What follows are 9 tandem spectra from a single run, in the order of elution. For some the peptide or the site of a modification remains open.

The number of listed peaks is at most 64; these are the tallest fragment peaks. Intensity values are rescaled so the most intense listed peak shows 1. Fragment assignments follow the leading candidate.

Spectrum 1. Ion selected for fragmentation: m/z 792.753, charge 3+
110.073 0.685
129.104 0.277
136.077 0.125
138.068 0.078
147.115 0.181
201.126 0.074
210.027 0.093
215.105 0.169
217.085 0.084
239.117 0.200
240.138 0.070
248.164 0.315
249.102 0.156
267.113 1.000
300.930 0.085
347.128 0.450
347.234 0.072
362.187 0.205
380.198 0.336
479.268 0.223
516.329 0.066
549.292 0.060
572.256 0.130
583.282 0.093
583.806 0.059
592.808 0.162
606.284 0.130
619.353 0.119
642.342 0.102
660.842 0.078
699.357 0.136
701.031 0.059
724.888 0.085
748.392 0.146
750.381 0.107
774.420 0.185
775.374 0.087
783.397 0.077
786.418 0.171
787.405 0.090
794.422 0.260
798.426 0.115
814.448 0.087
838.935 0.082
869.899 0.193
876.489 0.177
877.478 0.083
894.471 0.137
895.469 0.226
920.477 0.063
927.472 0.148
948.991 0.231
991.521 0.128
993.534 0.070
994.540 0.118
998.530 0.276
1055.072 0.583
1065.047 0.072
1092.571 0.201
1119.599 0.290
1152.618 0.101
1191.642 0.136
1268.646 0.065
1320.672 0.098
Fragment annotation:
147.115	y1 +K
248.164	y2 +T
347.234	y3 +V
619.353	y6 +GNT
748.392	y7 +E
876.489	y8 +K
991.521	y9 +D
1092.571	y10 +T
1191.642	y11 +V
1320.672	y12 +E
660.842	y12^2+
724.888	y13^2+ +K
920.477	y16^2+ +YVE
948.991	y17^2+ +G
998.530	y18^2+ +V
1055.072	y19^2+ +I
1119.599	y20^2+ +E
267.113	b2 +HE
380.198	b3 +I
479.268	b4 +V
240.138	b4^2+
699.357	b6 +GY
798.426	b7 +V
927.472	b8 +E
592.808	b10^2+ +KE
642.342	b11^2+ +V
750.381	b13^2+ +TD
129.104	y1-18
249.102	b2-18
362.187	b3-18
583.806	b10-18^2+
239.117	a2
786.418	parent-18^3+
201.126	VT internal
217.085	TD internal
110.073	immonium H
136.077	immonium Y
Interpretation: HEIVGYVEKEVTDKEGNTVTK with an M+1 precursor
Probability correct: 0.99

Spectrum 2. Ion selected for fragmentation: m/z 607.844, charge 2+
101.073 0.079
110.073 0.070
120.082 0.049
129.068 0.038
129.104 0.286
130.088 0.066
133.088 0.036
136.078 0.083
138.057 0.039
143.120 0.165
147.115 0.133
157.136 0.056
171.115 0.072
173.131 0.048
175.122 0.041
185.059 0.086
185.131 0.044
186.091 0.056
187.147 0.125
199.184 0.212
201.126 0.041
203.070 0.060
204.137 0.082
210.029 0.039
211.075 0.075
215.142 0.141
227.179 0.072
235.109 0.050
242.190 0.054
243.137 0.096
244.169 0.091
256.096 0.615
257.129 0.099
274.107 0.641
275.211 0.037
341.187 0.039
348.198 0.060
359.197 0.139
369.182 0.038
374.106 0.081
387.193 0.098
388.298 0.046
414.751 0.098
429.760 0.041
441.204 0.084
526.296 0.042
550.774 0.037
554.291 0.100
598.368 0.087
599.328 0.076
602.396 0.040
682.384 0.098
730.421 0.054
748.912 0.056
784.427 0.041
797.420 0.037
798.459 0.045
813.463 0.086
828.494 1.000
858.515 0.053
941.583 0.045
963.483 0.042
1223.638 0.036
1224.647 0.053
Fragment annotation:
147.115	y1 +K
275.211	y2 +K
388.298	y3 +L
602.396	y5 +VD
828.494	y7 +PE
414.751	y7^2+
941.583	y8 +I
203.070	b2 +N(deam)S
274.107	b3 +A
387.193	b4 +I
129.104	y1-18
130.088	y1-17
185.059	b2-18
256.096	b3-18
369.182	b4-18
359.197	a4
599.328	parent-17^2+
157.136	AI-28 internal
185.131	AI internal
242.190	LK internal
441.204	PEVD internal
554.291	PEVDL internal
682.384	PEVDLK internal
Interpretation: N(deam)SAIPEVDLKK
Probability correct: 0.98

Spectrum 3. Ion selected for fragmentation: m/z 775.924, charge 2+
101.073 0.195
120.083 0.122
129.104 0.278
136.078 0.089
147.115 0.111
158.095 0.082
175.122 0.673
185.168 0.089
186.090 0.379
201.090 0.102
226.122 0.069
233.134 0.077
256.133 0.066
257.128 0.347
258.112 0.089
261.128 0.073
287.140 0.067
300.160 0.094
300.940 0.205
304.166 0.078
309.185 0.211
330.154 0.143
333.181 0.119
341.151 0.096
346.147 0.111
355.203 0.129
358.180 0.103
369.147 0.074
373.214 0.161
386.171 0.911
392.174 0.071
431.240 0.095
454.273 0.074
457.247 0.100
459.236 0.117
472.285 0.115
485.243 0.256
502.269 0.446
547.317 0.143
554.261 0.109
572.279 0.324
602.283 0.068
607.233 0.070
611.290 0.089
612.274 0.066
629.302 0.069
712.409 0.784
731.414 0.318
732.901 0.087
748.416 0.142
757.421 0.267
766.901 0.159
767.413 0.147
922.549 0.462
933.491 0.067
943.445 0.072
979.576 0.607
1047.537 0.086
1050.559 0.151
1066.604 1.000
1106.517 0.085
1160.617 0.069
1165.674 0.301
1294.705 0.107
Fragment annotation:
175.122	y1 +R
304.166	y2 +E
502.269	y4 +PT
712.409	y6 +PL
922.549	y8 +PI
979.576	y9 +G
1066.604	y10 +S
1165.674	y11 +V
186.090	b2 +(cam)-AG
257.128	b3 +A
386.171	b4 +E
485.243	b5 +V
572.279	b6 +S
629.302	b7 +G
287.140	y2-17
554.261	b6-18
611.290	b7-18
101.073	a1
158.095	a2
358.180	a4
457.247	a5
767.413	parent-17^2+
201.090	AE internal
258.112	GAE internal
300.160	AEV internal
355.203	SGPI internal
Interpretation: (cam)-AGAEVSGPIPLPTER
Probability correct: 0.70

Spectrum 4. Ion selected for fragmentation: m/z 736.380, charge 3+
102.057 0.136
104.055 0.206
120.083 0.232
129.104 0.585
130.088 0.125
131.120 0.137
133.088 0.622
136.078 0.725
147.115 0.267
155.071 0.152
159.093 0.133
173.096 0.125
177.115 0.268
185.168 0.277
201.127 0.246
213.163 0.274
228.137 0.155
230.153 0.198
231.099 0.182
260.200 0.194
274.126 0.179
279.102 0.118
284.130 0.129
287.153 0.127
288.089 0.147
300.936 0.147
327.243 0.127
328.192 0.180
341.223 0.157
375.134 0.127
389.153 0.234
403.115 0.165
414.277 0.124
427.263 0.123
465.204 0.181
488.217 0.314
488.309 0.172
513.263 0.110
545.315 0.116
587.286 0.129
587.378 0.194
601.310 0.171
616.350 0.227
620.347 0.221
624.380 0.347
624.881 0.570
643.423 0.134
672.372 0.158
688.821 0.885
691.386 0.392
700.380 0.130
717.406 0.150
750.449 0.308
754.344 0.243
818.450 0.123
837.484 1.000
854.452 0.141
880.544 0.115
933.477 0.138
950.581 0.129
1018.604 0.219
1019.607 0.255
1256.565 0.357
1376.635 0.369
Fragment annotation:
147.115	y1 +K
260.200	y2 +L
587.378	y5 +VDI
750.449	y6 +Y
837.484	y7 +S
620.347	b5
691.386	b6 +A
854.452	b7 +Y
1256.565	b11
129.104	y1-18
130.088	y1-17
288.089	DGD internal
328.192	VDI internal
403.115	DGDD internal
465.204	SYVD internal
136.078	immonium Y
Interpretation: KNTYLAYDGDDISYVDILK with an M+1 precursor
Probability correct: 0.99

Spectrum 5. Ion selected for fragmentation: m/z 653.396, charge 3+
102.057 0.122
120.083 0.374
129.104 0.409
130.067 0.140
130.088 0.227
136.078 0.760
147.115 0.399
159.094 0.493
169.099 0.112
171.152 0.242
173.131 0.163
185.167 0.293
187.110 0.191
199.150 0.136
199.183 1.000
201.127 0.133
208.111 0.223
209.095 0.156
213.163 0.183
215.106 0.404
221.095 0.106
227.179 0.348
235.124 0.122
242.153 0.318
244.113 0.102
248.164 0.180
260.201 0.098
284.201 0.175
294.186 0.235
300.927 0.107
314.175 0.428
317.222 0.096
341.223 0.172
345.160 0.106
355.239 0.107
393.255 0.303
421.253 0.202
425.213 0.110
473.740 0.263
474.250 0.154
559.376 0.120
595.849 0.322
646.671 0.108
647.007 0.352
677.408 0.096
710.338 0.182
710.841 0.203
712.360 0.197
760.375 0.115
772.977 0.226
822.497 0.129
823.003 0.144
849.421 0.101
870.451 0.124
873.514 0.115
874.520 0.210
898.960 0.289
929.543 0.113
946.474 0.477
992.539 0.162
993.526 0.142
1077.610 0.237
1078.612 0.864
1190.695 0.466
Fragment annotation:
147.115	y1 +K
1190.695	y11
595.849	y11^2+
772.977	y14^2+ +LQL
822.497	y15^2+ +V
929.543	y17^2+ +DV
215.106	b2 +VD
314.175	b3 +V
129.104	y1-18
130.088	y1-17
187.110	a2
341.223	VLQ internal
355.239	LQL internal
136.078	immonium Y
823.003	y15^2+ 13C
Interpretation: VDVVLQLPAGKYDLISVK with an M+1 precursor
Probability correct: 0.85

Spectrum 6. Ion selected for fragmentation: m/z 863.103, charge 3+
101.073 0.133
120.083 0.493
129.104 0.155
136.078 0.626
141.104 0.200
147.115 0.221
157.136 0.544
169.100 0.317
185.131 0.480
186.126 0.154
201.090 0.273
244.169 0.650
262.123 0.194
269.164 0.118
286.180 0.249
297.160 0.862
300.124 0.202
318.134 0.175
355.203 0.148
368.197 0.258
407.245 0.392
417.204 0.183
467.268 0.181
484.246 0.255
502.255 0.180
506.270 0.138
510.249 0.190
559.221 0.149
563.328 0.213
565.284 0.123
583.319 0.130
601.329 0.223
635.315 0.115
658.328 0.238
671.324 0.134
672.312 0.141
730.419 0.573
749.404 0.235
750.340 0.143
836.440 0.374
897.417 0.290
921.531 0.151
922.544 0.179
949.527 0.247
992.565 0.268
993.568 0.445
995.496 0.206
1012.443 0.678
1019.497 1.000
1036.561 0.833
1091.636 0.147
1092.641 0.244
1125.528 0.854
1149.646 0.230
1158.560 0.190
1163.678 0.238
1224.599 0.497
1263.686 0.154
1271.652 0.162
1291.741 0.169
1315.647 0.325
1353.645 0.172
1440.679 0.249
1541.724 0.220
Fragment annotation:
147.115	y1 +K
1019.497	y10
510.249	y10^2+
1315.647	y13 +PAQ
658.328	y13^2+
262.123	b2 +NF
995.496	b8
1158.560	b9 +Y
1271.652	b10 +L
129.104	y1-18
186.126	y2-18
297.160	PAQ internal
417.204	STLD internal
565.284	PAQPGN internal
101.073	immonium Q
120.083	immonium F
136.078	immonium Y
Interpretation: NFKEFLSEYLPAQPGNMSTLDGK with an M+1 precursor
Probability correct: 0.90

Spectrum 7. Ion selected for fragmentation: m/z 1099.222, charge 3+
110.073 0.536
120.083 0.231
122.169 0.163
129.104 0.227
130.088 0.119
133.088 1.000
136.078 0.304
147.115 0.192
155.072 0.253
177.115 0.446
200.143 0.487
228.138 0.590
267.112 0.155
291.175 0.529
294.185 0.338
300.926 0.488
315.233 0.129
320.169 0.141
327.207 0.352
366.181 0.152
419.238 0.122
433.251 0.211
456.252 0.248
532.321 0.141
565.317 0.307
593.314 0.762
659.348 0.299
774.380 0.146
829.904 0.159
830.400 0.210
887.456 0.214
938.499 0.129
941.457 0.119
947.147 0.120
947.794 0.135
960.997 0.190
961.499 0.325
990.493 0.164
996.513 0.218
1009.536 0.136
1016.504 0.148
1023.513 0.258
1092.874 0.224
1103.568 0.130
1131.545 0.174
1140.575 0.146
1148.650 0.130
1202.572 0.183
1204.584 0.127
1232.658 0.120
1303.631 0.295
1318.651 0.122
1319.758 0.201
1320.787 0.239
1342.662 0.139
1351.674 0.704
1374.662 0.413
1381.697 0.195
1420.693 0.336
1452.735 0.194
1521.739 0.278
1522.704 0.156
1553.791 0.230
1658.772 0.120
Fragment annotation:
147.115	y1 +K
294.185	y2 +F
659.348	y5 +TTY
774.380	y6 +D
887.456	y7 +L
1016.504	y8 +E
1202.572	y10 +AD
1303.631	y11 +T
1374.662	y12 +A
1521.739	y13 +F
1658.772	y14 +H
829.904	y14^2+
1351.674	y24^2+
228.138	b2 +NI
327.207	b3 +V
456.252	b4 +E
593.314	b5 +H
1232.658	b11
960.997	b17^2+
996.513	b18^2+ +A
1204.584	b22^2+
1318.651	b24^2+ +LD
129.104	y1-18
130.088	y1-17
1342.662	y24-18^2+
1131.545	b21-17^2+
200.143	a2
565.317	a5
1092.874	parent-18^3+
267.112	EH internal
366.181	VEH internal
110.073	immonium H
120.083	immonium F
136.078	immonium Y
830.400	y14^2+ 13C
961.499	b17^2+ 13C
Interpretation: NIVEHPTAQLEGVFTHFATADELDTTYFK with an M+1 precursor
Probability correct: 0.99

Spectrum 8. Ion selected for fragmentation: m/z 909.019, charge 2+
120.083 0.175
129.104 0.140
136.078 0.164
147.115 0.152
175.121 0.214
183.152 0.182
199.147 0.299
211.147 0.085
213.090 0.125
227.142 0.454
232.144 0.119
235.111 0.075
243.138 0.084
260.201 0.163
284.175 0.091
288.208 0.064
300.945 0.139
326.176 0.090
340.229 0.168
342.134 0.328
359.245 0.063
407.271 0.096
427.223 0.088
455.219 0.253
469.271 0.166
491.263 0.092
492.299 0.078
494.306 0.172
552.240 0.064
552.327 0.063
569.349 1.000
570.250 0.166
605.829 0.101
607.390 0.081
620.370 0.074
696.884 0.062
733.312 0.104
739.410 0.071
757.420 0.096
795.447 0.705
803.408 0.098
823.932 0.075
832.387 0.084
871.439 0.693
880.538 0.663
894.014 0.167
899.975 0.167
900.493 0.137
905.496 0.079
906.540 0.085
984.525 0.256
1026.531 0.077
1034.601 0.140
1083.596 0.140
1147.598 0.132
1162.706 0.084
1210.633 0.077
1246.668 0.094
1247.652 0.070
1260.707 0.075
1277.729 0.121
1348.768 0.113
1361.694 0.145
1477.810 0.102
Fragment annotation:
147.115	y1 +K
260.201	y2 +L
407.271	y3 +F
494.306	y4 +S
607.390	y5 +L
906.540	y8 +DLA
1034.601	y9 +Q
1162.706	y10 +K
1277.729	y11 +D
1348.768	y12 +A
1477.810	y13 +E
739.410	y13^2+
227.142	b2 +(+26)-SL
340.229	b3 +L
469.271	b4 +E
1026.531	b9
605.829	b11^2+ +LA
129.104	y1-18
1260.707	y11-17
696.884	b13-18^2+
199.147	a2
120.083	immonium F
Interpretation: (+26)-SLLEADKQDLALSFLK
Probability correct: 0.80

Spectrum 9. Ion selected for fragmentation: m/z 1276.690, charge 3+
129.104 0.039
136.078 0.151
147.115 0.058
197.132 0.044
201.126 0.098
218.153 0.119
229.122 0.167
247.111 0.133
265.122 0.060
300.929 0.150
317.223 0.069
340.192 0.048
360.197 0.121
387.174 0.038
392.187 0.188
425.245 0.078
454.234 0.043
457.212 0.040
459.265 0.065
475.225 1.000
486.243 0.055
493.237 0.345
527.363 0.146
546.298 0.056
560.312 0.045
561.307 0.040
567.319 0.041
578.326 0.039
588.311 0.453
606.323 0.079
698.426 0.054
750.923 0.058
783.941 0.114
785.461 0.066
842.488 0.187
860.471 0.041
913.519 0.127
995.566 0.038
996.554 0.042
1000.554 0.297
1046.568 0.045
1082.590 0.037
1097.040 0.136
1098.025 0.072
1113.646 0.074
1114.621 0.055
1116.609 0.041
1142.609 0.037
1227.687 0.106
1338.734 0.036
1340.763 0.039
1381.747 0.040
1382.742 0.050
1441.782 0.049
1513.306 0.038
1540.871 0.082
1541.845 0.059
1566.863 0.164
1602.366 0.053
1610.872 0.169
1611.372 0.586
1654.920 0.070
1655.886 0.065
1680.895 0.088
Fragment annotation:
147.115	y1 +K
218.153	y2 +A
317.223	y3 +V
527.363	y5 +PI
698.426	y7 +GN
785.461	y8 +S
842.488	y9 +G
913.519	y10 +A
1000.554	y11 +S
1113.646	y12 +L
1227.687	y13 +N
1340.763	y14 +L
1566.863	y16 +PE
783.941	y16^2+
1338.734	y25^2+
1513.306	y28^2+ +YVS
1611.372	y30^2+ +PV
229.122	b2 +DL
392.187	b3 +Y
493.237	b4 +T
606.323	b5 +I
129.104	y1-18
1602.366	y30-18^2+
475.225	b4-18
588.311	b5-18
1046.568	b9-18
201.126	a2
578.326	a5
197.132	PV internal
247.111	YT-18 internal
265.122	YT internal
340.192	PIE internal
360.197	PVY internal
425.245	LVN(deam)P internal
454.234	PELN internal
459.265	PVYV internal
546.298	PVYVS internal
567.319	PELNL internal
136.078	immonium Y
Interpretation: DLYTIPVYVSPIEKEWLVN(deam)PELNLSAGSGNPIVAK with an M+1 precursor
Probability correct: 0.85

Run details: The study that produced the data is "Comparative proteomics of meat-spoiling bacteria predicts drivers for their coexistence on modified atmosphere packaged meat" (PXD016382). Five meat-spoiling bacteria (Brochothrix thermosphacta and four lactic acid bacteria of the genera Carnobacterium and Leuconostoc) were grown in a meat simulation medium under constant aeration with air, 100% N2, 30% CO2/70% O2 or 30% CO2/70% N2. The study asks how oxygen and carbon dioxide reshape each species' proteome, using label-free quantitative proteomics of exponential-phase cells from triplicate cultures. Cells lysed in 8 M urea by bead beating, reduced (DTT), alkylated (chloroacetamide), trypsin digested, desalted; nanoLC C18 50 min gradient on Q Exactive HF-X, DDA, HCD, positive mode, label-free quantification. The sample: material: bacterial cells; medium: meat simulation medium; time: exponential growth phase. The proteins underwent trypsin digestion. The spectra come from Q Exactive HF-X, and fragmentation was by HCD.